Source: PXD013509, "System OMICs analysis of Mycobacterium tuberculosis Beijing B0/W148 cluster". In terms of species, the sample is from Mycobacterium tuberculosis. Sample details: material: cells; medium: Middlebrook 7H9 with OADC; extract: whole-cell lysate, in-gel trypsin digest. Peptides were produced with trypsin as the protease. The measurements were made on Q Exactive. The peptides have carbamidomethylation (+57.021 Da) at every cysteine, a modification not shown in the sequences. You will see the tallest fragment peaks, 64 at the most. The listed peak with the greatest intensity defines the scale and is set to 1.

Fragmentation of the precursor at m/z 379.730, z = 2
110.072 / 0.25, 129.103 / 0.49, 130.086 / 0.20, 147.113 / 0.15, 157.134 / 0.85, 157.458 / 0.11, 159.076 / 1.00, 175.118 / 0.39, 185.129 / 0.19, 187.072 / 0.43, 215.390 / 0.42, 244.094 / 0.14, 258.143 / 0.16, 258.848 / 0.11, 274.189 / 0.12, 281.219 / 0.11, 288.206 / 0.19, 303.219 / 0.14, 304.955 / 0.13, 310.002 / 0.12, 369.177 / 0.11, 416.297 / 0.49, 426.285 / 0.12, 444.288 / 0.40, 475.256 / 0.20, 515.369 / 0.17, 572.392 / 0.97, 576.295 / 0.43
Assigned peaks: 147.113 -> y1+, 303.219 -> y2+, 416.297 -> y3+, 515.369 -> y4+, 572.392 -> y5+, 187.072 -> b2+, 244.094 -> b3+, 129.103 -> y1-H2O+, 130.086 -> y1-NH3+, 159.076 -> a2+, 426.285 -> internal-GVIR
Suggested sequence: DAGVIRK
Reliability: 98%
Calculated monoisotopic mass: 757.4446 Da
Intensity explained: 50%
Protein match: ATP-dependent Clp protease proteolytic subunit 2 (clpP2, P9WPC3)
Position in protein: 175-181
Precursor neutral mass: 757.445 Da